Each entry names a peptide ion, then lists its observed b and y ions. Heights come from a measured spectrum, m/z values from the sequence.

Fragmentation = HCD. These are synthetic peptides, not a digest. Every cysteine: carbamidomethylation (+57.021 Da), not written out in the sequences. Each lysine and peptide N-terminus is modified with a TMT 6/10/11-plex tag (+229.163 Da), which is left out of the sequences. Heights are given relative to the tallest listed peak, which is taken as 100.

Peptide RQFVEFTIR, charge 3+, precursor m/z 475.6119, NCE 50
175.12   100 [y1],
193.64   25 [b1^2],
257.67   17 [b2^2],
288.20   11 [y2],
331.20   20 [b3^2],
380.74   10 [b4^2],
386.27   54 [b1],
389.25   15 [y3],
445.26   23 [b5^2],
514.33   4 [b2],
536.32   15 [y4],
661.40   9 [b3],
665.36   10 [y5],
760.47   5 [b4],
764.43   5 [y6],
889.51   8 [b5],
911.50   3 [y7],
1039.56   1 [y8]

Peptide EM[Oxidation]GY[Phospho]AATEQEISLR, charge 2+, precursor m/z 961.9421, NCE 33
175.12   81 [y1],
288.20   19 [y2],
359.21   100 [b1],
375.24   46 [y3],
488.32   57 [y4],
506.25   23 [b2],
563.27   5 [b3],
617.36   15 [y5],
745.42   40 [y6],
806.30   12 [b4],
874.46   19 [y7],
877.34   9 [b5],
948.37   22 [b6],
975.51   20 [y8],
1046.55   18 [y9],
1049.42   8 [b7],
1117.58   16 [y10],
1178.46   15 [b8],
1306.52   6 [b9],
1360.61   7 [y11],
1417.64   26 [y12],
1435.56   13 [b10],
1548.65   6 [b11],
1564.67   6 [y13],
1748.77   6 [b13]

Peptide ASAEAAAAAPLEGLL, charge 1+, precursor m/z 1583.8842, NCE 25
388.24   1 [b2],
459.28   2 [b3],
588.32   5 [b4],
641.39   12 [y6],
659.36   7 [b5],
712.42   4 [y7],
730.39   15 [b6],
801.43   22 [b7],
872.47   41 [b8],
943.50   100 [b9],
1040.56   1 [b10],
1153.64   6 [b11],
1282.68   14 [b12],
1339.71   4 [b13],
1452.79   13 [b14]

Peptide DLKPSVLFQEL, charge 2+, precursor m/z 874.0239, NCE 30
132.10   6 [y1],
345.20   19 [b1],
389.20   9 [y3],
458.28   5 [b2],
500.32   9 [b5^2],
536.27   3 [y4],
549.85   45 [b6^2],
606.39   76 [b7^2],
649.36   1 [y5],
679.93   65 [b8^2],
743.96   100 [b9^2],
808.48   99 [b10^2],
815.54   29 [b3],
932.51   7 [y8],
999.62   2 [b5],
1098.69   9 [b6],
1211.78   11 [b7],
1289.77   2 [y9],
1358.84   9 [b8],
1402.85   3 [y10],
1486.90   1 [b9]

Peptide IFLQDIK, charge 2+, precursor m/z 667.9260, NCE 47
343.25   100 [b1],
376.28   55 [y1],
489.36   53 [y2],
490.32   58 [b2],
603.41   16 [b3],
604.39   14 [y3],
731.47   7 [b4],
732.45   8 [y4],
845.53   5 [y5],
846.49   23 [b5],
992.60   4 [y6]

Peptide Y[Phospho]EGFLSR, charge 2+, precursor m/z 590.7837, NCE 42
175.12   100 [y1],
262.15   36 [y2],
375.24   20 [y3],
473.20   26 [b1],
522.30   11 [y4],
579.32   46 [y5],
602.24   26 [b2],
659.26   74 [b3],
708.37   13 [y6],
806.33   74 [b4],
919.42   15 [b5],
1006.45   11 [b6]

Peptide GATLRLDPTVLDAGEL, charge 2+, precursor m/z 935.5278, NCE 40
132.10   14 [y1],
287.19   19 [b1],
358.23   24 [b2],
459.28   52 [b3],
527.32   5 [b8^2],
572.36   33 [b4],
577.84   33 [b9^2],
627.37   29 [b10^2],
683.92   14 [b11^2],
728.46   19 [b5],
741.43   100 [b12^2],
776.95   10 [b13^2],
805.46   10 [b14^2],
841.55   5 [b6],
956.57   81 [b7],
1154.67   5 [b9],
1253.74   5 [b10],
1481.85   10 [b12]

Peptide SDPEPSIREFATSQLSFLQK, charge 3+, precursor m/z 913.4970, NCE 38
317.20   8 [b1],
376.28   24 [y1],
432.23   100 [b2],
504.33   18 [y2],
529.28   1 [b3],
556.30   3 [b8^2],
617.42   11 [y3],
620.82   1 [b9^2],
658.32   20 [b4],
694.36   1 [b10^2],
729.87   3 [b11^2],
764.49   7 [y4],
823.91   2 [b13^2],
842.41   2 [b6],
851.52   10 [y5],
887.94   5 [b14^2],
892.50   1 [y13^2],
944.49   4 [b15^2],
955.49   3 [b7],
964.60   4 [y6],
988.00   5 [b16^2],
1041.08   12 [y16^2],
1061.54   3 [b17^2],
1092.66   1 [y7],
1118.08   2 [b18^2],
1154.13   24 [y18^2],
1179.69   2 [y8],
1182.11   1 [b19^2],
1280.74   1 [y9]